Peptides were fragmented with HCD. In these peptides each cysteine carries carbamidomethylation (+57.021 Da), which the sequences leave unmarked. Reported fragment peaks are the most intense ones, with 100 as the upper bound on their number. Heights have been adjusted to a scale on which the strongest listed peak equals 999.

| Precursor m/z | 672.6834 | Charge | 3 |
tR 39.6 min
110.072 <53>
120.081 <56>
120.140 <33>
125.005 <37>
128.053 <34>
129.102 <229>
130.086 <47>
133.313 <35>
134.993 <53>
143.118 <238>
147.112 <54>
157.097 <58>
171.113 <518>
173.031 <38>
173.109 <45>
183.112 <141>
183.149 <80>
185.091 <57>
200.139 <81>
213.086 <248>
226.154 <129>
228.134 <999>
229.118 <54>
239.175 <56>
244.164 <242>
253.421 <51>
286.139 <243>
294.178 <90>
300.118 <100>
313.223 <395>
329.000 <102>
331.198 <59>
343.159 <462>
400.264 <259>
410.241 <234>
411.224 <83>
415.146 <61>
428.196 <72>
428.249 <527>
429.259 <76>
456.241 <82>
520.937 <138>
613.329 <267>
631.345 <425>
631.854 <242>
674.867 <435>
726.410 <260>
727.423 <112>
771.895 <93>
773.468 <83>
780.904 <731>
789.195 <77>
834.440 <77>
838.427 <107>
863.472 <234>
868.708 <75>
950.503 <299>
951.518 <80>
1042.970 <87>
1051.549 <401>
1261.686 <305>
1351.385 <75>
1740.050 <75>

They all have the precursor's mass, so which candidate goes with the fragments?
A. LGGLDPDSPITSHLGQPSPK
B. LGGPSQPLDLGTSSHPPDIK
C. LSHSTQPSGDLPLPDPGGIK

A: LGGLDPDSPITSHLGQPSPK. Matched b and y ions stand at 17 for A, 3 for B and 1 for C.

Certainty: 99%
Peak identities: H immonium 110.072, y1-H2O 129.102, y1-NH3 130.086, a2 143.118, y1 147.112, y3-H2O 2+ 157.097, b2 171.113, int(SP) 185.091, a3 200.139, int(DP) 213.086, y2-H2O 226.154, b3 228.134, int(LD) 229.118, y2 244.164, int(GLD) 286.139, int(PDS) 300.118, y3 331.198, int(GGLD) 343.159, y4-H2O 410.241, y4-NH3 411.224, int(DPDS) 415.146, y4 428.249, b5 456.241, y6 613.329, y12 2+ 631.345, y13 2+ 674.867, y7 726.410, y15-H2O 2+ 771.895, y15 2+ 780.904, y16 2+ 838.427, y8 863.472, y9 950.503, y10 1051.549, y12 1261.686